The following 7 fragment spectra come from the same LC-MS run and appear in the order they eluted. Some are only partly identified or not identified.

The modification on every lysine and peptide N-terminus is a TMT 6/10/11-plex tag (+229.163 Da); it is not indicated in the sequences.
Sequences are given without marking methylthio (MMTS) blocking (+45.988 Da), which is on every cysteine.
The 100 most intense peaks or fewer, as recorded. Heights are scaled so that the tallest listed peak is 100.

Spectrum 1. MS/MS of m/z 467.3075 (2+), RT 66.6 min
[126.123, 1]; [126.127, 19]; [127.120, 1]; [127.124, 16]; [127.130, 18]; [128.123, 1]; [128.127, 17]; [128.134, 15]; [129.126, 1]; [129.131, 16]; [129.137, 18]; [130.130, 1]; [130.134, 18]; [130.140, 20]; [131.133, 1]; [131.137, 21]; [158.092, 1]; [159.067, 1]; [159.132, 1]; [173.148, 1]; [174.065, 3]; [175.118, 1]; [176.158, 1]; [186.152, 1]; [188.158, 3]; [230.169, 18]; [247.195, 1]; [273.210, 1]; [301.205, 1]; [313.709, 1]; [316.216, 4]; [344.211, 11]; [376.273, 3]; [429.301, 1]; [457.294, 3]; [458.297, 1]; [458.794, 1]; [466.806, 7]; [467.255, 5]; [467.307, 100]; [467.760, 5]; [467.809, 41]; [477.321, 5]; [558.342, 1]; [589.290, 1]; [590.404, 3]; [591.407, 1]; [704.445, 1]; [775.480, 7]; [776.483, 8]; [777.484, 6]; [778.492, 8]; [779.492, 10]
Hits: no peptide assigned

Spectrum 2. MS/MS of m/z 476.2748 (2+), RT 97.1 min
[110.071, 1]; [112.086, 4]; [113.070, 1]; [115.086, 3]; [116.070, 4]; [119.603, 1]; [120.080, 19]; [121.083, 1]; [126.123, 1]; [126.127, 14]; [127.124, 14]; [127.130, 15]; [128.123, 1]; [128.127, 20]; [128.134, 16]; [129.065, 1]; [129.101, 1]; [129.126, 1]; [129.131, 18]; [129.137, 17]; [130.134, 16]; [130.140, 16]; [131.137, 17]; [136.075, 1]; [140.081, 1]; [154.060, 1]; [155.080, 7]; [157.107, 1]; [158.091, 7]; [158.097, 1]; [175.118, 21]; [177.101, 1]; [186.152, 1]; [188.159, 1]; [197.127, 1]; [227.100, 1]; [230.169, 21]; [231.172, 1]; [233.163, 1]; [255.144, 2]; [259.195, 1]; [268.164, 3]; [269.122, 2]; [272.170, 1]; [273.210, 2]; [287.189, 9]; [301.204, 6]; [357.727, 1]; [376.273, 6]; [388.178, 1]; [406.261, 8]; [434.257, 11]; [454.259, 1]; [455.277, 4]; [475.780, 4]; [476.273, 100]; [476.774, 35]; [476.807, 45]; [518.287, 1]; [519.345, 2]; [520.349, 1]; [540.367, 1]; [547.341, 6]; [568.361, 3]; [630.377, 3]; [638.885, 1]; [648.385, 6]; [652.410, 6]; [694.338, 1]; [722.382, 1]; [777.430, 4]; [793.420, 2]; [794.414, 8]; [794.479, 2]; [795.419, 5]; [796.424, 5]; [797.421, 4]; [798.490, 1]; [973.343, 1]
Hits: not identified

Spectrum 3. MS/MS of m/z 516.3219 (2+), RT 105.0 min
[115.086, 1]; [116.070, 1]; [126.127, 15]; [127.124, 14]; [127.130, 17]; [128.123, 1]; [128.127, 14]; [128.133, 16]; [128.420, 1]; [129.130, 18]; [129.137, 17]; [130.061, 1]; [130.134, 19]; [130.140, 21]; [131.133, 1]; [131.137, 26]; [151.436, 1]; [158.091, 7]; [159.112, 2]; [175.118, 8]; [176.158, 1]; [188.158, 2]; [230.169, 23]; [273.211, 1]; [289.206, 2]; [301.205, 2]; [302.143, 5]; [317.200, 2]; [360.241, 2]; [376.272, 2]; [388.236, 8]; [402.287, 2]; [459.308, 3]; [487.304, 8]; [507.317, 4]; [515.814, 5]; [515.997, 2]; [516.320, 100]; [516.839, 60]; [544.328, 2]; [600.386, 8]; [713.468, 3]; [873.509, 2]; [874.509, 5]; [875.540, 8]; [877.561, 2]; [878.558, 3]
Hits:
  ASVLLGSR (85%)
Labelled peaks:
| m/z | ion |
|---|---|
| 175.118 | y(1) |
| 301.205 | b(1) |
| 388.236 | b(2) |
| 487.304 | b(3) |
| 600.386 | b(4) |
| 713.468 | b(5) |
| 158.091 | y(1)-NH3 |
| 302.143 | y(3)-NH3 |
| 273.211 | a(1) |
| 360.241 | a(2) |
| 459.308 | a(3) |
| 507.317 | precursor-H2O++ |
| 516.320 | precursor++ |
| 230.169 | intact tag |
| 126.127 | tag reporter |
| 127.124 | tag reporter |
| 127.130 | tag reporter |
| 128.123 | tag reporter |
| 128.127 | tag reporter |
| 128.133 | tag reporter |
| 129.130 | tag reporter |
| 129.137 | tag reporter |
| 130.134 | tag reporter |
| 130.140 | tag reporter |
| 131.133 | tag reporter |
| 131.137 | tag reporter |

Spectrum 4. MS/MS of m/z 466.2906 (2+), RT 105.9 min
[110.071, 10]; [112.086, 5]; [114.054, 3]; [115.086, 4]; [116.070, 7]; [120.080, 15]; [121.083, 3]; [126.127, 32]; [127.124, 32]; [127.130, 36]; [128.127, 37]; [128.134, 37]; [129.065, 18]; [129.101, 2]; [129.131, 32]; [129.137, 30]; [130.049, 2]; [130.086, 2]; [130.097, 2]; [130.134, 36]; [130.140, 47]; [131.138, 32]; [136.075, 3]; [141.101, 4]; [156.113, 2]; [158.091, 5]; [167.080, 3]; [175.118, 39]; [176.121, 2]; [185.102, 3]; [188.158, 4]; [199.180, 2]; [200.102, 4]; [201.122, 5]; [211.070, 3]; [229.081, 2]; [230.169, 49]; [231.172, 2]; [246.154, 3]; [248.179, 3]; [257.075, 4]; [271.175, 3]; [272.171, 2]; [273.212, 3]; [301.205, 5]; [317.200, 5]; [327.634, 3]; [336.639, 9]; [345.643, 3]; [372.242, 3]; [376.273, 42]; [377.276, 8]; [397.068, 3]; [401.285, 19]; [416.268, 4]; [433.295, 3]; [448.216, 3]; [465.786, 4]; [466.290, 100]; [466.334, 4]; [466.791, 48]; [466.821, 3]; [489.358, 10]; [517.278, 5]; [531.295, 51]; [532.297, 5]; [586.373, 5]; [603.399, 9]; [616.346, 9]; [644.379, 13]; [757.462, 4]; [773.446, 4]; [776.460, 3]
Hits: none found

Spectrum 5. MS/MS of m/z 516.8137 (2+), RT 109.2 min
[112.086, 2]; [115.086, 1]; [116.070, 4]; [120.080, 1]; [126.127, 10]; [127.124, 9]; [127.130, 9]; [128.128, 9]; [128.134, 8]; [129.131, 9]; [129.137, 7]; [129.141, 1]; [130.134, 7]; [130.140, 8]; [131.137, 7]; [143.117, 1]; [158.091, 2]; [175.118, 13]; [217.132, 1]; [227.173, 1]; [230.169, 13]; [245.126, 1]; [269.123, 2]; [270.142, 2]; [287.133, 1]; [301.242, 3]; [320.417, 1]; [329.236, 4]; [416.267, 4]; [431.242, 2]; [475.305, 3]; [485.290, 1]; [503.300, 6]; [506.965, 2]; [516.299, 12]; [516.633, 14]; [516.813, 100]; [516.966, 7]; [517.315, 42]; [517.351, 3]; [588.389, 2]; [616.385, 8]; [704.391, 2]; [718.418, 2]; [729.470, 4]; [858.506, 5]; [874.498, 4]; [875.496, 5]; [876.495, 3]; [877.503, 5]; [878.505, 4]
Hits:
  VSSLIER (80%)
Labelled peaks:
| m/z | ion |
|---|---|
| 175.118 | y(1) |
| 704.391 | y(6) |
| 329.236 | b(1) |
| 416.267 | b(2) |
| 503.300 | b(3) |
| 616.385 | b(4) |
| 729.470 | b(5) |
| 858.506 | b(6) |
| 158.091 | y(1)-NH3 |
| 287.133 | y(2)-NH3 |
| 485.290 | b(3)-H2O |
| 301.242 | a(1) |
| 475.305 | a(3) |
| 588.389 | a(4) |
| 516.813 | precursor++ |
| 227.173 | int(LI) |
| 112.086 | imm(R-NH3) |
| 230.169 | intact tag |
| 126.127 | tag reporter |
| 127.124 | tag reporter |
| 127.130 | tag reporter |
| 128.128 | tag reporter |
| 128.134 | tag reporter |
| 129.131 | tag reporter |
| 129.137 | tag reporter |
| 129.141 | tag reporter |
| 130.134 | tag reporter |
| 130.140 | tag reporter |
| 131.137 | tag reporter |
| 517.315 | precursor++ isotope |

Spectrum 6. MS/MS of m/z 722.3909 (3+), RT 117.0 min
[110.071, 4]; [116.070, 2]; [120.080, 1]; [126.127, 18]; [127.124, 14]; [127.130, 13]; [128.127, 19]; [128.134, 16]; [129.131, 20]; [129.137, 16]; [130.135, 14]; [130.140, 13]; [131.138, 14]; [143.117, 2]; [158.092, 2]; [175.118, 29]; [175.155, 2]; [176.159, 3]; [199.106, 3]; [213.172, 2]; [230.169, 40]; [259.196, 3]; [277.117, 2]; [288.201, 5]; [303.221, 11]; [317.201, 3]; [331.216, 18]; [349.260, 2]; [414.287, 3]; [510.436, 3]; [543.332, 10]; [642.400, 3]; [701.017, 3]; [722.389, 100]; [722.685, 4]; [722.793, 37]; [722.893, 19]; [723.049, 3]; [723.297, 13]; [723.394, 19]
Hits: unknown

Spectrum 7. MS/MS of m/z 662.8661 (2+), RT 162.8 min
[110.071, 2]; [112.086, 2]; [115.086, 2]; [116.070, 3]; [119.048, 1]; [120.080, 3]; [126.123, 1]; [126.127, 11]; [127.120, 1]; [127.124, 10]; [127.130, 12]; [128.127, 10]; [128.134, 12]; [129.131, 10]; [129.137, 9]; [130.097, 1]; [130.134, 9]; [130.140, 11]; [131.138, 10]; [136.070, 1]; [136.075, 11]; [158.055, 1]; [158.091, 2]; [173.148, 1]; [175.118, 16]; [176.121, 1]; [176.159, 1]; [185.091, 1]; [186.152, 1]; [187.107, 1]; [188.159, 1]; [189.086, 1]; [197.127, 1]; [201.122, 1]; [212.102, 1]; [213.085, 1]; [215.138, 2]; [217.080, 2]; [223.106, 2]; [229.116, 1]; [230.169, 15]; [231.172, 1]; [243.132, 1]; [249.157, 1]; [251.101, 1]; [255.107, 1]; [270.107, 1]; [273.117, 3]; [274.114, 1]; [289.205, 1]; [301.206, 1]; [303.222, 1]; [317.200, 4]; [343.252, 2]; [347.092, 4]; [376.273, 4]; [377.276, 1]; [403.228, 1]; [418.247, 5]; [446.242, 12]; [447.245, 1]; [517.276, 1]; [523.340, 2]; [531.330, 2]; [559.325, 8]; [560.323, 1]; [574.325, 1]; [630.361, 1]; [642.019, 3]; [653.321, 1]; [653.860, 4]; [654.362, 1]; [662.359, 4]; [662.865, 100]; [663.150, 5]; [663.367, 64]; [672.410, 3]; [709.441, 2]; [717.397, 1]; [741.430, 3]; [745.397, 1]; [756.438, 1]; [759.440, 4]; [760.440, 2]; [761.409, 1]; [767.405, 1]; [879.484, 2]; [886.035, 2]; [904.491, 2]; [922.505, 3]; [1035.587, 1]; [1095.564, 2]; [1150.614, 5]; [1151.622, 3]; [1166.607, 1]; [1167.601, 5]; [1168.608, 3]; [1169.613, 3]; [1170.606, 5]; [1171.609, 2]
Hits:
  TVEISYEVR (30%)
Labelled peaks:
| m/z | ion |
|---|---|
| 175.118 | y(1) |
| 403.228 | y(3) |
| 653.321 | y(5) |
| 559.325 | b(3) |
| 672.410 | b(4) |
| 759.440 | b(5) |
| 922.505 | b(6) |
| 1150.614 | b(8) |
| 158.091 | y(1)-NH3 |
| 741.430 | b(5)-H2O |
| 904.491 | b(6)-H2O |
| 303.222 | a(1) |
| 531.330 | a(3) |
| 653.860 | precursor-H2O++ |
| 662.865 | precursor++ |
| 112.086 | imm(R-NH3) |
| 136.075 | imm(Y) |
| 230.169 | intact tag |
| 126.123 | tag reporter |
| 126.127 | tag reporter |
| 127.120 | tag reporter |
| 127.124 | tag reporter |
| 127.130 | tag reporter |
| 128.127 | tag reporter |
| 128.134 | tag reporter |
| 129.131 | tag reporter |
| 129.137 | tag reporter |
| 130.134 | tag reporter |
| 130.140 | tag reporter |
| 131.138 | tag reporter |
| 176.121 | y(1) isotope |
| 231.172 | intact tag isotope |
| 560.323 | b(3) isotope |
| 654.362 | precursor-H2O++ isotope |
| 663.367 | precursor++ isotope |
| 760.440 | b(5) isotope |
| 1151.622 | b(8) isotope |

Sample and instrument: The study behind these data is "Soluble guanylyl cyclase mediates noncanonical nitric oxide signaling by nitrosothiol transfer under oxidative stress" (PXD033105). The study covers Mus musculus and Rattus norvegicus. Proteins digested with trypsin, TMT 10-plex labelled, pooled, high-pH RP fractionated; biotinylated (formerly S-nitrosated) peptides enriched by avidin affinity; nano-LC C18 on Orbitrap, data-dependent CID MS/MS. Digestion protease: trypsin. The spectra were recorded on Q Exactive HF.